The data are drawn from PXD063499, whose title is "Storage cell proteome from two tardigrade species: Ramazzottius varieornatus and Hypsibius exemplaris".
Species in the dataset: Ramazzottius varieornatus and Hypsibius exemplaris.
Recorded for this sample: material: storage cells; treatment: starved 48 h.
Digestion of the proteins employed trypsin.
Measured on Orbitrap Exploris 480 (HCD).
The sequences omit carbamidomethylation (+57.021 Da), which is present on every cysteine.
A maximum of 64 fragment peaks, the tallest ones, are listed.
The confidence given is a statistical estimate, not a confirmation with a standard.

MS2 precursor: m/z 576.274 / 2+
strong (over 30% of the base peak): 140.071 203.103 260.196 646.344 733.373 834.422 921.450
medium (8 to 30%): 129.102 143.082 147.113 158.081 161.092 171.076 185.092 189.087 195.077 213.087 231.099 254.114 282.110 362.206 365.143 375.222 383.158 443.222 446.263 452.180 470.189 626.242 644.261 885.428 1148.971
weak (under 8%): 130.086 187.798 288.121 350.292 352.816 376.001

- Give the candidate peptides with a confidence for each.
  ETSTSAEADLK
Match confidence: confident, 99%

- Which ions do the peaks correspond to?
  129.102 [y1-18], 130.086 [y1-17], 147.113 [y1], 161.092 [internal TS-28], 171.076 [internal TS-18], 189.087 [internal TS], 203.103 [a2], 213.087 [b2-18], 231.099 [b2], 260.196 [y2], 288.121 [internal SAE], 375.222 [y3], 446.263 [y4], 646.344 [y6], 733.373 [y7], 834.422 [y8], 921.450 [y9]

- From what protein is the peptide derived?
  Glutamyl-tRNA synthetase (RvY_07065-1, A0A1D1V3I5, Ramazzottius varieornatus), residues 709 to 719.

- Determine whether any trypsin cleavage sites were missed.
  There are none.

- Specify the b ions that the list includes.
  b2.